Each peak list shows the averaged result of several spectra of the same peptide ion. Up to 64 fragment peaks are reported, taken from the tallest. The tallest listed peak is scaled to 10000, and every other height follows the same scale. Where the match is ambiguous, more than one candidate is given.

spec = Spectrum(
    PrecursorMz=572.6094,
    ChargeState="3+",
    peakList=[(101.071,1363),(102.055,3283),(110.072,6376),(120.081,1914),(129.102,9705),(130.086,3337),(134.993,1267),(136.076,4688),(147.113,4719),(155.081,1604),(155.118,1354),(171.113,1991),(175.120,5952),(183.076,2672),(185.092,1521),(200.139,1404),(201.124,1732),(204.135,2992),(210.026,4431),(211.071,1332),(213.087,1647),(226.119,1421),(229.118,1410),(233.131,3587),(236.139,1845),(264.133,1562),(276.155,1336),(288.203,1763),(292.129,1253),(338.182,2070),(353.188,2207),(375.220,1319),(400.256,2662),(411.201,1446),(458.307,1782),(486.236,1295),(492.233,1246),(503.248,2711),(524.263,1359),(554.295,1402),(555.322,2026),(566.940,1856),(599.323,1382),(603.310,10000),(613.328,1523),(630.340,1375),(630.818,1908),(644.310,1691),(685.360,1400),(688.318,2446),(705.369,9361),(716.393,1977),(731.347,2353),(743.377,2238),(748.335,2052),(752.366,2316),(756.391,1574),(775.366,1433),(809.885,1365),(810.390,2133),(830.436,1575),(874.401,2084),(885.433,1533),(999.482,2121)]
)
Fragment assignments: 175.120 is y1 +R; 705.369 is y6; 353.188 is y6^2; 630.818 is y11^2; 688.318 is y12^2 +D; 752.366 is y13^2 +K; 809.885 is y14^2 +D; 213.087 is b2 +PD; 874.401 is b8; 743.377 is y13-H2O^2; 185.092 is a2; 566.940 is p-NH3^3; 110.072 is Imm-H; 120.081 is Imm-F; 136.076 is Imm-Y; 810.390 is y14^2 iso1
Candidate peptides:
  PDKDVDGFHPYNVGR	0.99
Share of listed intensity explained: 32%
Source protein: Bifunctional protein FolD (folD, P24186)
Organism: Escherichia coli
Residues the ladder does not order: V5-F8, P10-G14

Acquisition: Taxonomy: Escherichia coli. Dissociation method: HCD.